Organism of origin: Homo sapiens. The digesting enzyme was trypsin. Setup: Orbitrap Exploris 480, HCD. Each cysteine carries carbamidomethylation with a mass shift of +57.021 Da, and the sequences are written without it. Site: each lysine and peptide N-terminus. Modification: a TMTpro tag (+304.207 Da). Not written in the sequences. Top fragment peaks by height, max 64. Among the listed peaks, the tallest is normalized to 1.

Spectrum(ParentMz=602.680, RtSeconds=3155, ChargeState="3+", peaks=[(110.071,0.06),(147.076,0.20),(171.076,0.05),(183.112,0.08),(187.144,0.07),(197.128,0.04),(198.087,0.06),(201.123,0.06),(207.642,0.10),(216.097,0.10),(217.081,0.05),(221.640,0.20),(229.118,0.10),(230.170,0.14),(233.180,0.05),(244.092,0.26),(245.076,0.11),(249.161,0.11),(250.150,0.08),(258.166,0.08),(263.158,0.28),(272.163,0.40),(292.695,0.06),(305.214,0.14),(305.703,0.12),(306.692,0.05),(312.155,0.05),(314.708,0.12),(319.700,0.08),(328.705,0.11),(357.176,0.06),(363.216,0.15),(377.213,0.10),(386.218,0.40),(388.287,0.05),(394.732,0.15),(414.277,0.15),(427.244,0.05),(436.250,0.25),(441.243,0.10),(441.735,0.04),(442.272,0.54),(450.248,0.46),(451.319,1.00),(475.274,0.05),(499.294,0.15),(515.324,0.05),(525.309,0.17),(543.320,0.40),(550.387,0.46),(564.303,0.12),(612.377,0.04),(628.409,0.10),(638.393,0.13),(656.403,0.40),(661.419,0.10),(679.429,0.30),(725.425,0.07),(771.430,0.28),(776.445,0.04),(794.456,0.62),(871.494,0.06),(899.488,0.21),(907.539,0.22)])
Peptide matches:
* HTLN(+0.98)QIDEVK (high, 99%)
Modified residues: deamidation on N4
Calculated mass: 1805.0180 Da
Explained intensity: 78%
Bond coverage: 9 of 9
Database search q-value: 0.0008
From protein: Alpha-2-HS-glycoprotein (AHSG, P02765)
Organism: Homo sapiens
Identified fragments:
mz,ion
451.32,y1
794.46,y4
442.27,b1
550.39,y2
450.25,b5^2
543.32,b2
272.16,b2^2
386.22,b4^2
656.40,b3
679.43,y3
771.43,b4
263.16,b2-18^2
244.09,internal N(+0.98)Q
907.54,y5
899.49,b5
221.64,b1^2
525.31,b2-18
414.28,a1
305.21,intact tag
638.39,b3-18
564.30,b7^2
328.71,b3^2
245.08,internal DE
661.42,y3-18
216.10,internal N(+0.98)Q-28
441.24,b5-18^2
628.41,a3
229.12,internal LN(+0.98)
377.21,b4-18^2
319.70,b3-18^2
201.12,internal LN(+0.98)-28
871.49,a5
357.18,internal LN(+0.98)Q
110.07,immonium H
515.32,a2
217.08,internal DE-28
776.45,y4-18
441.74,b5-17^2